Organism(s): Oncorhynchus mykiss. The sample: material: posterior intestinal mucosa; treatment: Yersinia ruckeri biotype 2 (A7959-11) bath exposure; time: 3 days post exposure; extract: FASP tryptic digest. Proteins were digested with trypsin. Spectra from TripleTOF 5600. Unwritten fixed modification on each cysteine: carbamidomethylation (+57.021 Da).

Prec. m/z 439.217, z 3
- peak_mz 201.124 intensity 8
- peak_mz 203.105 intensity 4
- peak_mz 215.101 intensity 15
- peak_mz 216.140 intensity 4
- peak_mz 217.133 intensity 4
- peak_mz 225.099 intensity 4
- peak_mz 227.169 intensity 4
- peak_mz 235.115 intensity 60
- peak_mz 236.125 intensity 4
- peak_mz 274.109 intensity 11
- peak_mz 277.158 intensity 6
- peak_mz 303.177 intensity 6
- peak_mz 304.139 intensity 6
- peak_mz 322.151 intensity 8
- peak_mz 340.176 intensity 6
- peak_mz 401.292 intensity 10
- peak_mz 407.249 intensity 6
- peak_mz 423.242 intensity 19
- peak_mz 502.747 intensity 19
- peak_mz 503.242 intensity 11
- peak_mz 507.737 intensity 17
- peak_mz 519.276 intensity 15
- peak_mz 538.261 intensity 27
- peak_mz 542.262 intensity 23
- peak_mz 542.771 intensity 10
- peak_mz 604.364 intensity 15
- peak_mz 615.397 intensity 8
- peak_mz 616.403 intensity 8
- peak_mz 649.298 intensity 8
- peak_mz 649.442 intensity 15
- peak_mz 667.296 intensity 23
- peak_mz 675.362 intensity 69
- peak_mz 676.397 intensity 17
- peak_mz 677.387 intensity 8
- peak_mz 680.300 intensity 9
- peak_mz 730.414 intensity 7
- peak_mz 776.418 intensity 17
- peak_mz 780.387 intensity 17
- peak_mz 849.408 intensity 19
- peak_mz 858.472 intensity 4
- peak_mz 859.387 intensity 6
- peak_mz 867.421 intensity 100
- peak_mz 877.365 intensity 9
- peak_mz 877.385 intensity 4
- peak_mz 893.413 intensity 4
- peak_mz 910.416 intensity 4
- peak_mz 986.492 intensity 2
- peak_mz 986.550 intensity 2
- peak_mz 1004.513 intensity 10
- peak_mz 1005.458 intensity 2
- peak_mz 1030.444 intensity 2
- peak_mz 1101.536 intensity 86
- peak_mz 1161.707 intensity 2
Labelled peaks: 201.124 [int SL] | 215.101 [b2] | 225.099 [int HS] | 304.139 [int PHS-H2O] | 322.151 [int PHS] | 423.242 [y3] | 502.747 [y8++] | 538.261 [y4] | 542.262 [y9-H2O++] | 649.298 [y5-H2O] | 667.296 [y5] | 780.387 [y6] | 849.408 [y7-H2O] | 867.421 [y7] | 893.413 [b8] | 1101.536 [y9]
Ranking: {"DVPHSLEDFTR": "90%"}
Modified residues: none
Formula: C57H86N16O20
Calculated monoisotopic mass: 1314.6204 Da
Explained intensity: 49%
Bond coverage: 7 of 10
Observed mass: 1314.629 Da
Order not shown by the fragments: D1-V2, F9-R11